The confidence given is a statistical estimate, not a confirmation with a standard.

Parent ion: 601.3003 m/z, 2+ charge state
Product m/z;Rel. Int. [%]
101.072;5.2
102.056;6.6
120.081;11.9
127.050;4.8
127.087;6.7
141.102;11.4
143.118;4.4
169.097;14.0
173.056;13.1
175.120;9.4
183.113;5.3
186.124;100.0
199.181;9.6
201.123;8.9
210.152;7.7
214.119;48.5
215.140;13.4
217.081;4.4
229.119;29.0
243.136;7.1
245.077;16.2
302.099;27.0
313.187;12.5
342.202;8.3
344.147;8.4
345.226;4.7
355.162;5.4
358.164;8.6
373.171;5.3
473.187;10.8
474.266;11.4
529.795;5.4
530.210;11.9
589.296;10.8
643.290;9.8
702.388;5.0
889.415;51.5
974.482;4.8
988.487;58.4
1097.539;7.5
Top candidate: NVVNWDEVAR - 99%
Formula: C52H80N16O17
Calculated monoisotopic mass: 1200.5887 Da
Mass error: -2.2 ppm
Matched intensity: 63%
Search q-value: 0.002
Protein: Superoxide dismutase [Mn] (sodA, P54375)
Peptide ends: one end was not made by the enzyme
Order not fixed by the main ion series: N1-V2, N4-W5, V8-A9
Assigned peaks: y1 = 175.120, y3 = 345.226, y4 = 474.266, y5 = 589.296, y7 = 889.415, y8 = 988.487, b2 = 214.119, b3 = 313.187, a2 = 186.124, EV-CO internal = 201.123, DE-CO internal = 217.081, EV internal = 229.119, DE internal = 245.077, DEV internal = 344.147, imm. E = 102.056

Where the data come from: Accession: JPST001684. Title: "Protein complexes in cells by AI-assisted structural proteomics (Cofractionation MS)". The sample originates from Bacillus subtilis subsp. subtilis str. 168. Experimental condition: strain: 168. Enzyme: trypsin. The spectra were recorded on Q Exactive.